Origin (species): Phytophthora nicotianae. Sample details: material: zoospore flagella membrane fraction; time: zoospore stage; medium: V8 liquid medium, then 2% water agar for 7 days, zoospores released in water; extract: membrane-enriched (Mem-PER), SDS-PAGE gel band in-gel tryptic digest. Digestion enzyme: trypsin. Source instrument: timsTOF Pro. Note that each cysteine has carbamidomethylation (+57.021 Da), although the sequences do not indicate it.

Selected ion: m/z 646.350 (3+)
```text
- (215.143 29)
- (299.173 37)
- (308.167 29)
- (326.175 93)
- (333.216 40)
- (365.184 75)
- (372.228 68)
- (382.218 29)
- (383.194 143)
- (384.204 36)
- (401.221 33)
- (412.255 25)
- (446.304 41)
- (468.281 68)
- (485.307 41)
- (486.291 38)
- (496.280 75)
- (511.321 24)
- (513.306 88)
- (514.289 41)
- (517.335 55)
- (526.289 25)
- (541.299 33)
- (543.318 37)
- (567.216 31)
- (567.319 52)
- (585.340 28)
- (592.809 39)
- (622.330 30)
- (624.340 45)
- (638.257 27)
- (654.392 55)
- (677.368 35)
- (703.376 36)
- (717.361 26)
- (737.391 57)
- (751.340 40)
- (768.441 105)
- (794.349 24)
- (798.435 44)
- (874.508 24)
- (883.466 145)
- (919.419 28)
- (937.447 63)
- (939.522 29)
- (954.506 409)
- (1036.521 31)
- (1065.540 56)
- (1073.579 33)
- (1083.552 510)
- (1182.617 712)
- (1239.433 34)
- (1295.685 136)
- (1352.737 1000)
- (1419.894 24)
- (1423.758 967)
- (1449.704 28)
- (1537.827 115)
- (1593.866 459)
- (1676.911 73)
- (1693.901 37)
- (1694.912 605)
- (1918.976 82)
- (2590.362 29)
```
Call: ELTGLAGIVEADNHALSVK, probability 99%
Calculated mass: 1936.0266 Da
Explained intensity: 79%
Backbone bonds with an ion: 14 of 18
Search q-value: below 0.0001
Fragment assignments: 333.216 = y3 | 446.304 = y4 | 517.335 = y5 | 654.392 = y6 | 768.441 = y7 | 883.466 = y8 | 954.506 = y9 | 1083.552 = y10 | 1182.617 = y11 | 1295.685 = y12 | 1352.737 = y13 | 1423.758 = y14 | 1593.866 = y16 | 1694.912 = y17 | 514.289 = b5 | 1065.540 = y10-H2O | 703.376 = y14-H2O^2 | 1676.911 = y17-H2O | 326.175 = b3-H2O | 383.194 = b4-H2O | 496.280 = b5-H2O | 567.319 = b6-H2O | 624.340 = b7-H2O | 215.143 = a2 | 486.291 = a5 | 299.173 = GLAG internal